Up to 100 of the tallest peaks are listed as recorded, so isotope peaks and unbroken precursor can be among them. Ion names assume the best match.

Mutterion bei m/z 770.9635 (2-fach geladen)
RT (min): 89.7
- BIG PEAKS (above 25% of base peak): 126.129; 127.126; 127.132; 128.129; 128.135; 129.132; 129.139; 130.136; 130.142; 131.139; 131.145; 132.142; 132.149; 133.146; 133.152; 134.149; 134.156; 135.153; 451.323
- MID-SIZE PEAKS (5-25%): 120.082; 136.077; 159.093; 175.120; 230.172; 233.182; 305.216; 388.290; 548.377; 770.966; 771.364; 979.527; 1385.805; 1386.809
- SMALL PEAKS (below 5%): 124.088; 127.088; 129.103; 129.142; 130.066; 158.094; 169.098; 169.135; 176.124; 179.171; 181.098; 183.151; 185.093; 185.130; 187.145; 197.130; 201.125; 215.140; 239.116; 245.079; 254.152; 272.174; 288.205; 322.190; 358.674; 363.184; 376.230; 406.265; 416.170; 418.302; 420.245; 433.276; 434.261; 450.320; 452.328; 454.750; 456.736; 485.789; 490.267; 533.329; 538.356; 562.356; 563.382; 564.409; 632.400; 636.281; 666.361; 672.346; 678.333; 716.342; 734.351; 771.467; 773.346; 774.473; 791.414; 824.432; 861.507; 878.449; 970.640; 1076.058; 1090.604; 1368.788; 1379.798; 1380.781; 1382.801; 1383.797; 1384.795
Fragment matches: 451.323 is y1 +K[+304.2071]; 434.261 is b1 +[+304.2071]-E; 678.333 is b3 +DE; 791.414 is b4 +L; 878.449 is b5 +S; 1090.604 is b7 +LV; 406.265 is a1; 770.966 is precursor^2; 305.216 is intact tag; 126.129 is reporter ion; 127.126 is reporter ion; 127.132 is reporter ion; 128.129 is reporter ion; 128.135 is reporter ion; 129.132 is reporter ion; 129.139 is reporter ion; 129.142 is reporter ion; 130.136 is reporter ion; 130.142 is reporter ion; 131.139 is reporter ion; 131.145 is reporter ion; 132.142 is reporter ion; 132.149 is reporter ion; 133.146 is reporter ion; 133.152 is reporter ion; 134.149 is reporter ion; 134.156 is reporter ion; 135.153 is reporter ion; 452.328 is y1 M+1; 771.467 is precursor^2 M+1
Possible sequences: {"[+304.2071]-EDELSLVK[+304.2071]": "90%"}
Precursor error: +7.7 ppm; Bond coverage: 5 of 7; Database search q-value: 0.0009; Protein: Cytoplasmic protein NCK2 (Nck2, O55033); Residues: 127-134; Species: Mus musculus

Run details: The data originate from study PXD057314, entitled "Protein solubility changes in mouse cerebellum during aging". This sample is of Mus musculus origin. The study examines how protein solubility in mouse cerebellum changes with age, profiling soluble and insoluble (insolubilome) tissue fractions. Samples were pooled in one 18-plex TMT set, and each run is one basic pH reverse phase fraction of that pooled mix. Sample conditions: run type: fraction series; material: cerebellum; fraction: 54. The digest was prepared with trypsin. Peptides were fragmented with HCD and the spectra were recorded on Orbitrap Exploris 480.